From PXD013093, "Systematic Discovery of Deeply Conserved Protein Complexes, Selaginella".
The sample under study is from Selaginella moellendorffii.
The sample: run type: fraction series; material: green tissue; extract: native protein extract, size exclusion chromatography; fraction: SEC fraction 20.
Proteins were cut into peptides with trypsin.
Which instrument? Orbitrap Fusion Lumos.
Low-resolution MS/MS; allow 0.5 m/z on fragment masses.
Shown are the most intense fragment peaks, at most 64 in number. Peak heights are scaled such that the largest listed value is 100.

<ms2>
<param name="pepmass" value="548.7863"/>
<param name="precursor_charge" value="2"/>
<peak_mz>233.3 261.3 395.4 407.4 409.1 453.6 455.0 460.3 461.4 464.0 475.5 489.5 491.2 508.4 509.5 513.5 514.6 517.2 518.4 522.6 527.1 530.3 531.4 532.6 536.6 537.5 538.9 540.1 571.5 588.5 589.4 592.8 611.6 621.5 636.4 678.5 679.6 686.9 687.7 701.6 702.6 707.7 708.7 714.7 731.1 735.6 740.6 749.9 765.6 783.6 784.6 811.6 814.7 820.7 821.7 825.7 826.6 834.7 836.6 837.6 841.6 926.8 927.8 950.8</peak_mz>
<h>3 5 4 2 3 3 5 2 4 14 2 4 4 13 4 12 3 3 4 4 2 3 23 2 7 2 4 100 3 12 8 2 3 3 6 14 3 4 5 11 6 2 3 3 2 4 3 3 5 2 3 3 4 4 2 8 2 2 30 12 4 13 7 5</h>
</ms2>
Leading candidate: FLAEFVENK
Chance of being right: 99%
Modifications: none | Bond coverage: 3 of 8 | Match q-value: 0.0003 | Source protein: GST N-terminal domain-containing protein (SELMODRAFT_16302, D8RGX9) | Order not fixed by the main ion series: F1-L2, F5-K9
Peak annotations: a2 = 233.3, b4 = 461.4, precursor-H2O++ = 540.1, y5 = 636.4, y6 = 765.6, y7 = 836.6, y7 isotope = 837.6